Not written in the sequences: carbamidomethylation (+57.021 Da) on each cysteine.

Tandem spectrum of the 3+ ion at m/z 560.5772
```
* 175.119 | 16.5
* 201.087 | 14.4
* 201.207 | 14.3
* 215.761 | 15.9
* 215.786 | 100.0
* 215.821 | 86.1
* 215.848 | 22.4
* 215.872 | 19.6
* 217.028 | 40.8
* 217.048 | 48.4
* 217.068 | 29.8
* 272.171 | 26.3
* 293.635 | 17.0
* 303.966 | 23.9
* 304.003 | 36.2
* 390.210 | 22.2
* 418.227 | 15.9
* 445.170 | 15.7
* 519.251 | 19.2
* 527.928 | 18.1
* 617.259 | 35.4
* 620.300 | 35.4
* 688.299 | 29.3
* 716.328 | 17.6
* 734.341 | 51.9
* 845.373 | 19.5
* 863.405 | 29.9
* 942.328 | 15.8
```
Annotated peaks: 175.119 (y1) | 390.210 (y3) | 519.251 (y4) | 620.300 (y5) | 734.341 (y6) | 445.170 (b4) | 617.259 (b6) | 688.299 (b7) | 716.328 (y6-H2O) | 845.373 (y7-H2O)
ID: PAM[Oxidation]ETAAEENTEQSR (favoured); P[Oxidation]AMETAAEENTEQSR (outside chance)
Positional isomers that this scan does not fully resolve.
Protein: Glycoprotein M6B (GPM6B, A0A3Q1MJ56)
Species: Bos taurus

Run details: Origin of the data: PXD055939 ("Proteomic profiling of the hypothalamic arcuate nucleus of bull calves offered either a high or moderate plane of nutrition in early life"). The sample analysed here came from Bos taurus. Digestion was done with trypsin. Acquisition: HCD on Q Exactive HF.